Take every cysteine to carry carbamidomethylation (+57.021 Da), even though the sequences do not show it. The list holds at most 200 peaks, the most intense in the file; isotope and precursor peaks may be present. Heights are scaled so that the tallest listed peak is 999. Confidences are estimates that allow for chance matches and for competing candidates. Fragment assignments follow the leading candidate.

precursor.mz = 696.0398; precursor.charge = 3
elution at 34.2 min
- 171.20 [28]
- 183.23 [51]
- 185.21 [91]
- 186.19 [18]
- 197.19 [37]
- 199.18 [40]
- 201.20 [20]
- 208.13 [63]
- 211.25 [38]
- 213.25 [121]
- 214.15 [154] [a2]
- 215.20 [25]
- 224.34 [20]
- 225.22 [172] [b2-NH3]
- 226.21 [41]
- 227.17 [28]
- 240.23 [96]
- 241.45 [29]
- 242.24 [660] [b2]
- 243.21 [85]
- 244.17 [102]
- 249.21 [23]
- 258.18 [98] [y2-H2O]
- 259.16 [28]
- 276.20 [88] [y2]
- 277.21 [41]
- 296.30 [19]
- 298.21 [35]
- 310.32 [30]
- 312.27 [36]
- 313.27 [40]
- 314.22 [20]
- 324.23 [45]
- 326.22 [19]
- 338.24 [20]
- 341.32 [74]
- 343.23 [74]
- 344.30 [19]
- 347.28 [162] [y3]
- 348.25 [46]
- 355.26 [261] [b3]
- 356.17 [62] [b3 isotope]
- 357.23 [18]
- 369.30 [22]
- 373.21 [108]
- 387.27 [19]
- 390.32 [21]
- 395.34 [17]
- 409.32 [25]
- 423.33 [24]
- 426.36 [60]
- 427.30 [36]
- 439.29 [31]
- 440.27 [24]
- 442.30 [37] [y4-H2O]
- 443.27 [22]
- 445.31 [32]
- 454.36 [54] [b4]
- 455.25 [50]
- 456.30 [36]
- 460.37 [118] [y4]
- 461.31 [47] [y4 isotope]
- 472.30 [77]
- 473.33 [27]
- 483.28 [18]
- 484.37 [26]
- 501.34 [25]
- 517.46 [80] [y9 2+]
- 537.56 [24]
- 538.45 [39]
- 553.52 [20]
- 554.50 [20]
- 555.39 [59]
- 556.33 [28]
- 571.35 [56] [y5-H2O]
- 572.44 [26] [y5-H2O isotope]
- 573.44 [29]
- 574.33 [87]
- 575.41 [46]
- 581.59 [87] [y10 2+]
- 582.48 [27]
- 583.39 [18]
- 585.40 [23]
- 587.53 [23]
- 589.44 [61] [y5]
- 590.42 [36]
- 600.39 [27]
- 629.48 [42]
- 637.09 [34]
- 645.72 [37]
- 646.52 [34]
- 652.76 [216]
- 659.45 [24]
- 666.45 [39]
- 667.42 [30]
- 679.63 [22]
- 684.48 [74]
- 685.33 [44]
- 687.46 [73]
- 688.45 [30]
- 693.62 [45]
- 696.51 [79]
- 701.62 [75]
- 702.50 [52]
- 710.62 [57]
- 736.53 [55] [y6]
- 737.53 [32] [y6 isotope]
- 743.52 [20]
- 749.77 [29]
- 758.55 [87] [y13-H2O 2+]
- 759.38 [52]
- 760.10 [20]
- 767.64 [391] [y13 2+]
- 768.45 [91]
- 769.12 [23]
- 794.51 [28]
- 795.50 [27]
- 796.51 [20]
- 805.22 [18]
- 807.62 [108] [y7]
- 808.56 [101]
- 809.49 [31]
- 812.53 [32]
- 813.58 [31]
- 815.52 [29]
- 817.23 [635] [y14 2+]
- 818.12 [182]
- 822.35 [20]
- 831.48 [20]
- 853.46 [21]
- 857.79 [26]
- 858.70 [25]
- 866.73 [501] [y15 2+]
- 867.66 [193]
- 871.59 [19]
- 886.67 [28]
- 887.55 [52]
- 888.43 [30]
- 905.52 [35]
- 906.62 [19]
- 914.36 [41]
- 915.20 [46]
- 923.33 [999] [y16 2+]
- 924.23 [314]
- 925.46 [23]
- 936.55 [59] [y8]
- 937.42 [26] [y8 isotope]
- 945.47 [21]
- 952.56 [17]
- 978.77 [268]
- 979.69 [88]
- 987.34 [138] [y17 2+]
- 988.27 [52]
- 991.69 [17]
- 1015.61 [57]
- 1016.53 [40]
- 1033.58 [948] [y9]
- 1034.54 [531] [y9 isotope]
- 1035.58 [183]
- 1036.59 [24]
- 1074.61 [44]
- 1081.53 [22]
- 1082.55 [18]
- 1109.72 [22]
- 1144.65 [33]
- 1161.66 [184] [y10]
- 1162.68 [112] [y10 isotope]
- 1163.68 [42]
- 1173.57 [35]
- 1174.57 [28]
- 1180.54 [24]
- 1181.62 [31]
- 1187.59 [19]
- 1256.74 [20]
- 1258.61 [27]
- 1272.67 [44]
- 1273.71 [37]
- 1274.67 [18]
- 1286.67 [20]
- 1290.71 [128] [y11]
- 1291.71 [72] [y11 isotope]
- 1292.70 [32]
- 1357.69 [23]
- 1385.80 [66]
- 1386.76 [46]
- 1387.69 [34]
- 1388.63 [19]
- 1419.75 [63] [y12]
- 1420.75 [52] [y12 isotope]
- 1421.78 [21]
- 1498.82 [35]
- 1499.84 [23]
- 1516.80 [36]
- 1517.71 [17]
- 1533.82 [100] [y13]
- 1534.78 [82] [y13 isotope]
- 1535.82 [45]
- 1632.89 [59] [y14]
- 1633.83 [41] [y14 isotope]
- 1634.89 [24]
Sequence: IQLVVNEEKPEAFEIAEK
Certainty: 99%
Mods: none; Elemental formula: C94H152N22O31; Monoisotopic mass: 2085.0994 Da; Bonds covered: 16 of 17

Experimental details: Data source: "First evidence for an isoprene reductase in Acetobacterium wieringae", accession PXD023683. Protease: trypsin. Instrument used: Orbitrap Fusion Lumos. Fragmentation used: HCD. Expect fragment mass errors of up to 0.5 m/z.